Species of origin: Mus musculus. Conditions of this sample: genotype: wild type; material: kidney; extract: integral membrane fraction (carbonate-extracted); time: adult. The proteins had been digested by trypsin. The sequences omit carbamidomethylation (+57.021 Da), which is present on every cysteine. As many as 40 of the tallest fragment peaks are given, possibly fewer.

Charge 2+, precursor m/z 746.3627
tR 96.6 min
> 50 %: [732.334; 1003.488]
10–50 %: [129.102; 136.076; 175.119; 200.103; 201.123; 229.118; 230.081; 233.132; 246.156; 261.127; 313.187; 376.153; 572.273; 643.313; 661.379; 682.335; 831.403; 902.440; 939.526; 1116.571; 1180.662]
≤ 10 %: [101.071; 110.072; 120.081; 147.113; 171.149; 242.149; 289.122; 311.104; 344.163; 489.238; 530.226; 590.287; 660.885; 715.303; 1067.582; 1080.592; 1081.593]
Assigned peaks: 175.119 = y1, 201.123 = a2, 229.118 = b2, 233.132 = IM[Oxidation]-28 internal, 246.156 = y2, 261.127 = IM[Oxidation] internal, 376.153 = b3, 489.238 = b4, 572.273 = b5-18, 590.287 = b5, 643.313 = b6-18, 715.303 = y6-17, 732.334 = y6, 831.403 = y7, 902.440 = y8, 1003.488 = y9, 1116.571 = y10
Hits:
1. DIM[Oxidation]LTAVPMEEAR: 0.99
Modifications: oxidation on M3
Formula: C62H106N16O22S2
Calculated monoisotopic mass: 1490.7109 Da
Precursor error: -0.0 ppm
Matched intensity: 65%
Protein: Cadherin-related family member 5 (Cdhr5, Q8VHF2)